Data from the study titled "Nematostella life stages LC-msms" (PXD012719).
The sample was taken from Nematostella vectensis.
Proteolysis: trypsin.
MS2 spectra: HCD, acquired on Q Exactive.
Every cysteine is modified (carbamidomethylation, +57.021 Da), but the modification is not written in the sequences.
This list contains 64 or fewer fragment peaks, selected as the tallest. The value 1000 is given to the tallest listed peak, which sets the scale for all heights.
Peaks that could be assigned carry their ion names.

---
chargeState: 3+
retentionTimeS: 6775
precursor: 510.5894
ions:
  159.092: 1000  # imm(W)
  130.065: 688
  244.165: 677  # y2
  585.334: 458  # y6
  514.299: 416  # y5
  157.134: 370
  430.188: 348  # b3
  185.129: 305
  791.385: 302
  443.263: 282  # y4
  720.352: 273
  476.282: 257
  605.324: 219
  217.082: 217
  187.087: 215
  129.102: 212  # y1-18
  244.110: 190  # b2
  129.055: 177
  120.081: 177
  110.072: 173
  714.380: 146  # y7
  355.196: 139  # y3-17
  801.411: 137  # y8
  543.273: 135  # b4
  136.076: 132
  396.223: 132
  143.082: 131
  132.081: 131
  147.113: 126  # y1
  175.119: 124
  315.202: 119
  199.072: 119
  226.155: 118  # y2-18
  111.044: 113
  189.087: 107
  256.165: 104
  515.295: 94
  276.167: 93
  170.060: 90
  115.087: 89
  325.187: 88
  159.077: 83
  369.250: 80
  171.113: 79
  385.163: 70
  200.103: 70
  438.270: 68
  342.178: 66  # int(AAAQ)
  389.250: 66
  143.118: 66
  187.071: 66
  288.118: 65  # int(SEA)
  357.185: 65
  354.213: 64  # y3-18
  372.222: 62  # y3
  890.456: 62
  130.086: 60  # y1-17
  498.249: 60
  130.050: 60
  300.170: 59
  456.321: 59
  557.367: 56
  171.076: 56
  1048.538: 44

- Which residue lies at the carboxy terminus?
  The residue is lysine (K).

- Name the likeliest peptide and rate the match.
  WGWLWSEAAAQPK (near certain, 99%)

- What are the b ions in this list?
  b2, b3 and b4.

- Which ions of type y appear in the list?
  y1, y2, y3, y4, y5, y6, y7 and y8.

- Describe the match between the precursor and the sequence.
  theoretical_mz=510.5894; error=0.0 ppm.